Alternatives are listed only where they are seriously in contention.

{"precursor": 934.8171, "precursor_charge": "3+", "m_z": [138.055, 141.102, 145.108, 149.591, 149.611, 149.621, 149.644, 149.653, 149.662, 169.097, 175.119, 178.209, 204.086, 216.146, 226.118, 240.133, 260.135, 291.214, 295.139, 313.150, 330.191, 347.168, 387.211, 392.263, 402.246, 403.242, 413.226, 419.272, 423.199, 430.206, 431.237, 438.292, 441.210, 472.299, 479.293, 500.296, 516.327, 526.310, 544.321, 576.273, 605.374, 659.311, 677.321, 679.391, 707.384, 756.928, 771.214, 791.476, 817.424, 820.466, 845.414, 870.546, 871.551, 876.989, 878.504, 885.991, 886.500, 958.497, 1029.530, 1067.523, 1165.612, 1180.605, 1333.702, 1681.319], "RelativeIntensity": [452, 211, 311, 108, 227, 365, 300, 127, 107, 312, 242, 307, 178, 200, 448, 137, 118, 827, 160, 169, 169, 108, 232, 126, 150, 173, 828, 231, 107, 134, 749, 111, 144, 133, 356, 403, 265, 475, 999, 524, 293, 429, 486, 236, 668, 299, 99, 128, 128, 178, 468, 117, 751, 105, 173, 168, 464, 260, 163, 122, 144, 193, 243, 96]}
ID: (itraq4)-DSTQTPAIAPQSQPAATDSSVSVQK(itraq4) [very high]
Modifications: an iTRAQ 4-plex tag on the N-terminus and an iTRAQ 4-plex tag on K25 | Molecular formula: C112[13C]6H196N32[15N]2O44 | Monoisotopic mass: 2801.4287 Da | Precursor mass error: +0.3 ppm | Explained intensity: 36% | Cleavages seen: 14 of 24 | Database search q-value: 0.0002 | Taxon: Mus musculus | Order not shown by the fragments: T3-Q4, P6-A7, P10-Q13, P14-A15, A16-D18, S20-V21, S22-V23
Matched peaks: y1 = 291.21, y7-NH3(2+) = 431.24, b4 = 576.27, b5 = 677.32, b7 = 845.41, b5-H2O = 659.31, cleaved tag = 145.11, y4 = 605.37, b8 = 958.50, y12 = 1333.70, y2 = 419.27, y7 = 878.50, int PQS = 313.15, b9 = 1029.53, int PQS-H2O = 295.14, y2-NH3 = 402.25, y10 = 1165.61, int PQSQ = 441.21, int PAA = 240.13, b3-H2O = 430.21, y6 = 791.48, b1 = 260.14, b2 = 347.17

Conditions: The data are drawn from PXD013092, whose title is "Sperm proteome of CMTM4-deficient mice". The sample was sourced from Mus musculus. The digestion used trypsin. Instrument | Q Exactive.